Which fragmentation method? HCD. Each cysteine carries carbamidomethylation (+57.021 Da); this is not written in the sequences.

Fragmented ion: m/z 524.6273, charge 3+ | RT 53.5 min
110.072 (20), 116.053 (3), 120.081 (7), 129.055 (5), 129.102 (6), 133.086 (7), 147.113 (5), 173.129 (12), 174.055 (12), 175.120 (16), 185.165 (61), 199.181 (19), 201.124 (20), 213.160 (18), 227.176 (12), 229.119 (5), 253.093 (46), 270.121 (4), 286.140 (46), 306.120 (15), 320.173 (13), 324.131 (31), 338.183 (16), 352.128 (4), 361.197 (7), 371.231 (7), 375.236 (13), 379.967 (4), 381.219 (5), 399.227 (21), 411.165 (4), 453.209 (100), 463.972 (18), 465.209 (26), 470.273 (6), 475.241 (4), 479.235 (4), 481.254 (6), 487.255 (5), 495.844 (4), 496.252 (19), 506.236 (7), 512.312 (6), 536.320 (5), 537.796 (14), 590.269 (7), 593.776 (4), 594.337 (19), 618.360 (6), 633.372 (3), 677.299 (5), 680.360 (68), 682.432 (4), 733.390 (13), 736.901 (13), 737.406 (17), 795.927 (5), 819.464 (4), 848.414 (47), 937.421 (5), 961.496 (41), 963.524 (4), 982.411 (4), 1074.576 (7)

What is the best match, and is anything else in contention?
* VLGDLLIDDKDTVR, probability 99%

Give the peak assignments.
y1 = 175.120, a2 = 185.165, b2 = 213.160, internal-LGD = 286.140, y3 = 375.236, internal-LGDL = 399.227, y8^2 = 481.254, y9^2 = 537.796, y10^2 = 594.337, y5 = 618.360, y12^2 = 680.360, y6 = 733.390, y13^2 = 736.901, y13^2+i = 737.406, y7 = 848.414, y8 = 961.496, y9 = 1074.576

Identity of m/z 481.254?
m/z 481.254 represents y8^2, namely the last 8 residues (IDDKDTVR), charge 2+.